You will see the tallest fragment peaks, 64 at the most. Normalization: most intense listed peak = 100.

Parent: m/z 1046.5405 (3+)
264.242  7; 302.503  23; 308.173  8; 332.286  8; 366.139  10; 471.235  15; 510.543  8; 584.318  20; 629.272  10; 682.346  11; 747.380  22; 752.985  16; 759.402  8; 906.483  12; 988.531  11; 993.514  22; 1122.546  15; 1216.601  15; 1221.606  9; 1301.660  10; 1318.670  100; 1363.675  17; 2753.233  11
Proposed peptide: [Carbamidomethyl]-IHYLYLQNNFITELPVESFQNATGLR (0.65); alternatively IH[Carbamidomethyl]YLYLQNNFITELPVESFQNATGLR (0.05)
The site of the modification is ambiguous.
Annotated peaks, taking the likeliest candidate: 308.173 = b2, 471.235 = b3, 584.318 = b4, 682.346 = b10++, 747.380 = b5, 759.402 = y7, 906.483 = y8, 988.531 = b7, 993.514 = y9, 1122.546 = y10, 1216.601 = b9, 1221.606 = y11, 1301.660 = y12-NH3, 1318.670 = y12, 1363.675 = b10

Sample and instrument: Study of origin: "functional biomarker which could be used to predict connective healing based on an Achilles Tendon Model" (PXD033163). Sample origin: Homo sapiens. Pulverized tendon solubilized in urea/NaCl/ProteaseMAX with bead disruption, reduced, alkylated, trypsin digested overnight, C18 cleanup; C18 EASY-spray nanoLC on Ultimate 3000 with Q Exactive HF, data-dependent HCD; label-free quantification. Sample conditions: material: Achilles tendon biopsy; clinical group: acute Achilles tendon rupture; method: C18 nanoLC, Q Exactive HF, data-dependent HCD. Digestion: trypsin. The fragmentation method was HCD.